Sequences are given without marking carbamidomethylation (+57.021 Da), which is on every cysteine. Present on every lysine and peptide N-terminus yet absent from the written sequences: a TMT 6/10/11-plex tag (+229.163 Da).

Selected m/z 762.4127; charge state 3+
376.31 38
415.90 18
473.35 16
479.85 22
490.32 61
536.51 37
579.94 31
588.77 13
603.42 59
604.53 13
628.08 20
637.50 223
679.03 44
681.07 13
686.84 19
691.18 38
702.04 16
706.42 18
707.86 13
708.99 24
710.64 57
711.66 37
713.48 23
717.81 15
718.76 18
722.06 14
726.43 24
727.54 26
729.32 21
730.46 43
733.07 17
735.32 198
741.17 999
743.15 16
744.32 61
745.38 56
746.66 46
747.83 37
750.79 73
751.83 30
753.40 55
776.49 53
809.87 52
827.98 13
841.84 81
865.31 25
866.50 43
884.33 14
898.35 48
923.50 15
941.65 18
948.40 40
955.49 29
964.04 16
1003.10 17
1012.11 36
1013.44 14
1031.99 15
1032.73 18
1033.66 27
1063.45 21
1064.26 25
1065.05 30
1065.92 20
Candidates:
- NKEQLSDM(ox)MMINK: 0.85
- NKEQLSDMM(ox)MINK: 0.05
- NKEQLSDMMM(ox)INK: 0.05
PTMs: oxidation on M8 | Chemical formula: C88[13C]12H172N21[15N]3O29S3 | Monoisotopic mass: 2284.2198 Da | Precursor error: -1.5 ppm | Matched intensity: 18% | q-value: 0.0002 | Protein match: Ras GTPase-activating-like protein IQGAP1 (IQGAP1, P46940) | Taxon: Homo sapiens | Precursor neutral mass: 2284.216 Da
Ion assignments (top candidate): 376.31 = y1; 490.32 = y2; 579.94 = b6++; 603.42 = y3; 604.53 = y3 iso1; 637.50 = b7++; 776.49 = b9++; 841.84 = b10++; 955.49 = b12++

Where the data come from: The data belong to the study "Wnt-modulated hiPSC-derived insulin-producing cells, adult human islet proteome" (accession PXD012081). Species: Homo sapiens. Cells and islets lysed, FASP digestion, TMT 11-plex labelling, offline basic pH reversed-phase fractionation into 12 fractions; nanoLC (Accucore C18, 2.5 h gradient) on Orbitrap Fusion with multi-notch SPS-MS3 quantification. Recorded for this sample: run type: fraction series; material: hiPSC-derived pancreatic endocrine cells and adult pancreatic islets (mixed in TMT pool); extract: basic pH reversed-phase peptide fraction. Protease for the digest: trypsin. For these measurements the instrument was Orbitrap Fusion and fragmentation was done by CID. Expect fragment mass errors of up to 0.5 m/z.